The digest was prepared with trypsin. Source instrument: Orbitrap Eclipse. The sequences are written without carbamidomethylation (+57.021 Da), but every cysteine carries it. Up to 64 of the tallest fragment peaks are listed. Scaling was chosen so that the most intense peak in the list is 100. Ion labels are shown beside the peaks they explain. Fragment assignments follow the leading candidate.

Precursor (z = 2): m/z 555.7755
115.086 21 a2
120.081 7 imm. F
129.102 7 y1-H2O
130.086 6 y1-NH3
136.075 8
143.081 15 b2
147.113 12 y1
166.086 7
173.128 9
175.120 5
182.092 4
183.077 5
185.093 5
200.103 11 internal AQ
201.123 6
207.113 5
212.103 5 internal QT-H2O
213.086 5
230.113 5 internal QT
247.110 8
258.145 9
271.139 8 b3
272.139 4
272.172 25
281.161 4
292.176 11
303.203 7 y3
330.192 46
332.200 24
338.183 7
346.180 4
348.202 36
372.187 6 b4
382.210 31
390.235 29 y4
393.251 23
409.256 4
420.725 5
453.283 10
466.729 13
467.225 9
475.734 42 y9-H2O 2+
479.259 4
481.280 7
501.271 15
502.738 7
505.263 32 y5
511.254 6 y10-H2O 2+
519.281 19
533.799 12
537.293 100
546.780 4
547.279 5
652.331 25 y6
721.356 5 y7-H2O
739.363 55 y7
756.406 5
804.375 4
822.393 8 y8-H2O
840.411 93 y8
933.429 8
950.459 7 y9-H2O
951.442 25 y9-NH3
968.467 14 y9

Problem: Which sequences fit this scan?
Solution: AAQTSFDSGVK [almost certain, 99%]

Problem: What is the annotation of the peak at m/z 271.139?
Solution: m/z 271.139, ion b3, the first 3 residues (AAQ), charge 1+.

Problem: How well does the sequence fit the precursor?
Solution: Since the calculated m/z is 555.7749, the error works out to +1.0 ppm.

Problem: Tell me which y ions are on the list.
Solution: y1, y3, y4, y5, y6, y7, y8 and y9.